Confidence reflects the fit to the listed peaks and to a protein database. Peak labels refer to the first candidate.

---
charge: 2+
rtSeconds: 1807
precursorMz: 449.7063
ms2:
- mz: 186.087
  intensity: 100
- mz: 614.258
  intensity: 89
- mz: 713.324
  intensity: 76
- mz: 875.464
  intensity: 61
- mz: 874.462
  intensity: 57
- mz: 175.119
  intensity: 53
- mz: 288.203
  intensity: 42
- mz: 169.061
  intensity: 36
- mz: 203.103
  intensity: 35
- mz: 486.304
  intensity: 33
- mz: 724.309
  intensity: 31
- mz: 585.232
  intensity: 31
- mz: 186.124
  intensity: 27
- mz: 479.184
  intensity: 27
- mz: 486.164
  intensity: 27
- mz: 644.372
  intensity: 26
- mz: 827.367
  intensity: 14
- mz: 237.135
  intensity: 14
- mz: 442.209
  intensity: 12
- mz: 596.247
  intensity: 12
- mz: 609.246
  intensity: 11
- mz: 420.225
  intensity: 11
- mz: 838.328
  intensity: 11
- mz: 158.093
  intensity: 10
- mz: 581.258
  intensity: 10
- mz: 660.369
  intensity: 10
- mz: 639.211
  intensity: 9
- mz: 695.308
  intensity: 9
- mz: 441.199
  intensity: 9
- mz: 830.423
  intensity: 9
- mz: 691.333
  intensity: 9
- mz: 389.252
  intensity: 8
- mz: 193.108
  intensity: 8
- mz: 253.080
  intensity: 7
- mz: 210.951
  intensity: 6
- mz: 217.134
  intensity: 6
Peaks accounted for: 158.09 is a(2), 169.06 is b(2)-NH3, 186.09 is b(2), 420.23 is y(3), 441.20 is precursor-NH3++, 479.18 is b(5), 596.25 is y(5)-H2O, 614.26 is y(5), 639.21 is b(6), 695.31 is y(6)-H2O, 713.32 is y(6), 827.37 is y(7)
ID: ANVGDC(+57.02)IK plus a sodium ion in place of a proton (+21.982 Da), site not determined
Estimated confidence: weak
Alternative assignments: ANVGDC(+57.02)LK with a sodium ion in place of a proton (+21.982 Da) (unlocalised) [very weak]
Leucine and isoleucine cannot be told apart here.
Neutral mass: 897.398 Da

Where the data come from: Sample source (organism): Nitrospira marina Nb-295. Experimental condition: strain: Nb-295; material: cells. The protease used was trypsin. Data were collected on Q Exactive.